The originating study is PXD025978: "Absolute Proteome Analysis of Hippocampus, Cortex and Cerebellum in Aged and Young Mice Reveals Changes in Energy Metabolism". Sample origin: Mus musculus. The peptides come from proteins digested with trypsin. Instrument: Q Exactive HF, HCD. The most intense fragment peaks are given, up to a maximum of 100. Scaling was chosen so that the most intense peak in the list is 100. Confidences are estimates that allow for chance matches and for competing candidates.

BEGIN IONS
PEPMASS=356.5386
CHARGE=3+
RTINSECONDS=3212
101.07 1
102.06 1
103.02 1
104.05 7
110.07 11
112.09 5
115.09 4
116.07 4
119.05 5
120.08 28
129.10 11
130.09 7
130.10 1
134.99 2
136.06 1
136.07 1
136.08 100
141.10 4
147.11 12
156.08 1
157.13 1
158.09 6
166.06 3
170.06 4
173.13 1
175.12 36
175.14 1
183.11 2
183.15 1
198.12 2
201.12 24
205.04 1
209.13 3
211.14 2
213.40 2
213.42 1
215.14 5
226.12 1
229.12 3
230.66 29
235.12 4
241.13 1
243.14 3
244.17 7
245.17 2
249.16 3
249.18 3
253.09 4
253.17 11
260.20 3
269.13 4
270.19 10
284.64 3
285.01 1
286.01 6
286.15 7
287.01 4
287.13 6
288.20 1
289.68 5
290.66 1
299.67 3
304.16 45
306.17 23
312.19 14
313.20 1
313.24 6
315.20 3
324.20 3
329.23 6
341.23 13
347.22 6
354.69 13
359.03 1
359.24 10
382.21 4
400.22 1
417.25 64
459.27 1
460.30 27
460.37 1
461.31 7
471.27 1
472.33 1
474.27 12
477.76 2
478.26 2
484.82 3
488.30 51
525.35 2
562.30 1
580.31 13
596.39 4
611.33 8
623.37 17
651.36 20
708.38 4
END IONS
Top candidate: LRAFYLER [very strong]
PTMs: none
Molecular formula: C50H78N14O12
Precursor error: +1.5 ppm
Explained intensity: 59%
Cleavages seen: 7 of 7
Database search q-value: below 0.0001
Protein: Phosphatidylinositol 3,4,5-trisphosphate-dependent Rac exchanger 1 protein (Prex1, Q69ZK0)
Residues: 1499-1506
Order not fixed by the main ion series: none
Labelled peaks:
y1 +R: 175.12
y2 +E: 304.16
y3 +L: 417.25
y3^2: 209.13
y4 +Y: 580.31
y4^2: 290.66
y7^2 +RAF: 477.76
b2 +LR: 270.19
b3 +A: 341.23
b4 +F: 488.30
b5 +Y: 651.36
y1-NH3: 158.09
y2-H2O: 286.15
y2-NH3: 287.13
y3-NH3: 400.22
y4-H2O: 562.30
b2-NH3: 253.17
b3-NH3: 324.20
b4-NH3: 471.27
a3: 313.24
a4: 460.30
a5: 623.37
int. LE-CO: 215.14
int. LE: 243.14
imm E: 102.06
imm R-NH3: 112.09
imm F: 120.08
imm Y: 136.08
Probably co-isolated: DLMPHDLAR, 3+, precursor 356.52. Ions: b2 229.12, y3 359.24, y4 474.27, y5 611.33, y6 708.38